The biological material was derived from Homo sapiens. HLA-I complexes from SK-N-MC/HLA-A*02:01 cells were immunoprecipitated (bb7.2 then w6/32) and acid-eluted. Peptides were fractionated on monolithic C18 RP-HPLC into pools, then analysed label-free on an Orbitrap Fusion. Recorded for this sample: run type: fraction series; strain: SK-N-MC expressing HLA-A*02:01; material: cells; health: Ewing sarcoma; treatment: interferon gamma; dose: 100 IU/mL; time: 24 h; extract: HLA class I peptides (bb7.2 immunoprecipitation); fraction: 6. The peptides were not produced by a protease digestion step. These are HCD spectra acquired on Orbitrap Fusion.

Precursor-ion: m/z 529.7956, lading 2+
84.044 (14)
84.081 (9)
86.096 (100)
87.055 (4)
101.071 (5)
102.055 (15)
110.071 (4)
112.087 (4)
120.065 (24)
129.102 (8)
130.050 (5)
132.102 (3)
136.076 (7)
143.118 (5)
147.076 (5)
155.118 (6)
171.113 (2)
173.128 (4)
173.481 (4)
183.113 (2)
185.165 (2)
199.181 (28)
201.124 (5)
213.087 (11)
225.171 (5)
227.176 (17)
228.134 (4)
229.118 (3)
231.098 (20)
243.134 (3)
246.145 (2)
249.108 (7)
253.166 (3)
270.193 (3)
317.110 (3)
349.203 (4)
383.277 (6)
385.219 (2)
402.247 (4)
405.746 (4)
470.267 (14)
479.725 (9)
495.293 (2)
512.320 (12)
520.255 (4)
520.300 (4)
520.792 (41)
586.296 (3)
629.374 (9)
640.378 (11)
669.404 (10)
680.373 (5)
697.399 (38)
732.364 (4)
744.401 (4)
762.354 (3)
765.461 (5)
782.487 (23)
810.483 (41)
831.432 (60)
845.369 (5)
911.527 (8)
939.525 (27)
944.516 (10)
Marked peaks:
- imm(E-H2O), 84.044
- imm(L/I), 86.096
- imm(Q), 101.071
- y1-H2O, 102.055
- imm(R-NH3), 112.087
- y1, 120.065
- internal-GL-CO, 143.118
- internal-GL, 171.113
- internal-LL-CO, 199.181
- internal-LL, 227.176
- y2-H2O, 231.098
- internal-LE, 243.134
- y2, 249.108
- b2-NH3, 253.166
- b2, 270.193
- b6^2+, 349.203
- b3, 383.277
- b7^2+, 405.746
- b8^2+, 470.267
- b4-NH3, 495.293
- b4, 512.320
- prec-H2O^2+, 520.792
- b5, 640.378
- a6, 669.404
- b6-NH3, 680.373
- b6, 697.399
- a7, 782.487
- b7, 810.483
- a8, 911.527
- b8, 939.525
Interpretation: RLLEQGLET
How sure: very high
Other contenders: nothing close
Modifications: none
Chemical formula: C45H79N13O16
Mass error: -0.1 ppm
Matched intensity: 69%
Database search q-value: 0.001
Protein: Conserved oligomeric Golgi complex subunit 5 (COG5, Q9UP83)
Location: 245-253
Organism: Homo sapiens